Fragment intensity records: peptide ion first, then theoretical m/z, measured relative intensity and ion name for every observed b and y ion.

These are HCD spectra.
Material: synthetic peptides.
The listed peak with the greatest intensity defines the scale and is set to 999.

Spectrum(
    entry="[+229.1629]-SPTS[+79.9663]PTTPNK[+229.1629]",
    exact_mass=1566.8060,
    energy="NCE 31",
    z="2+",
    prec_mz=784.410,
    peak_mz=[317.202,376.276,414.255,443.763,490.319,515.303,587.371,626.313,688.419,789.467,886.520,1251.618],
    h=[829,230,20,20,50,100,999,50,220,60,799,40],
    ann=["b1","y1","b2","y6(2+)","y2","b3","y3","y9(2+)","y4","y5","y6","y9"]
)

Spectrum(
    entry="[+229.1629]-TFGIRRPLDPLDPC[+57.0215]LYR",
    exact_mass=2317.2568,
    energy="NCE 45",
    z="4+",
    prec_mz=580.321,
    peak_mz=[175.119,320.870,331.218,338.182,353.220,354.679,390.915,402.750,429.257,451.266,461.608,478.286,480.801,499.303,529.327,535.308,537.645,585.869,611.297,643.383,691.909,708.350,804.493,805.964,1033.514],
    h=[400,40,180,80,40,30,80,50,649,110,30,110,20,10,110,270,80,120,160,100,20,999,30,30,80],
    ann=["y1","b6(3+)","b1","y2","b7(3+)","y5(2+)","b8(3+)","b5(2+)","b9(3+)","y3","b10(3+)","b2","b6(2+)","b11(3+)","b7(2+)","b3","b12(3+)","b8(2+)","y4","b9(2+)","b10(2+)","y5","b5","b12(2+)","y8"]
)

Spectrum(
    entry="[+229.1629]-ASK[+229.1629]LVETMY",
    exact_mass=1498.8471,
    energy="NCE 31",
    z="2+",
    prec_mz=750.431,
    peak_mz=[182.081,301.207,313.122,388.239,414.169,429.794,479.328,543.850,594.374,659.894,745.497,858.581,957.650,1086.692,1112.622,1187.740,1199.654],
    h=[20,60,50,20,10,170,360,779,999,639,40,60,70,90,20,40,60],
    ann=["y1","b1","y2","b2","y3","b4(2+)","b5(2+)","b6(2+)","b7(2+)","b8(2+)","b3","b4","b5","b6","y7","b7","y8"]
)

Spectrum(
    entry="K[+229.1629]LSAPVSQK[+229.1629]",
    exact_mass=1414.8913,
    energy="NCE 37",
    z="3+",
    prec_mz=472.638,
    peak_mz=[363.739,376.276,394.247,471.349,504.334,558.381,591.366,629.418,690.435,787.488],
    h=[40,480,90,170,230,320,999,539,200,120],
    ann=["b5(2+)","y1","y5(2+)","b2","y2","b3","y3","b4","y4","y5"]
)